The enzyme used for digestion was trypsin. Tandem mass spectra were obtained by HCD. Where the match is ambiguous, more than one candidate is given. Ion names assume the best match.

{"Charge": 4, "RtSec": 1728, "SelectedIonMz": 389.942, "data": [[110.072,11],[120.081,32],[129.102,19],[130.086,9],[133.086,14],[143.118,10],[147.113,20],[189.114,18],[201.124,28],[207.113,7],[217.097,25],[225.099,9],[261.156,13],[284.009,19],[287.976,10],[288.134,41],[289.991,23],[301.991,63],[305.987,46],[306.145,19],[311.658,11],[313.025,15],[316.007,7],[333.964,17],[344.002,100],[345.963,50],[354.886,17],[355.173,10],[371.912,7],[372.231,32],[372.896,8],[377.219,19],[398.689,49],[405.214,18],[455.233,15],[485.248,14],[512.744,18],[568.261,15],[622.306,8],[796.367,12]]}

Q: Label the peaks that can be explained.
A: {"147.113": "y1 +K", "261.156": "y2 +N", "485.248": "y4 +SH", "622.306": "y5 +H", "311.658": "y5++", "355.173": "y6++ +S", "796.367": "y7 +S", "398.689": "y7++", "455.233": "y8++ +I", "512.744": "y9++ +D", "306.145": "b3 +FSA", "405.214": "b4 +V", "129.102": "y1-H2O", "130.086": "y1-NH3", "568.261": "y10-NH3++", "217.097": "b2-H2O", "288.134": "b3-H2O", "207.113": "a2", "377.219": "a4", "110.072": "Imm-H", "120.081": "Imm-F"}

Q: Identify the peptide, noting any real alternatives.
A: FSAVQDISSHSHNK (prob. 0.99)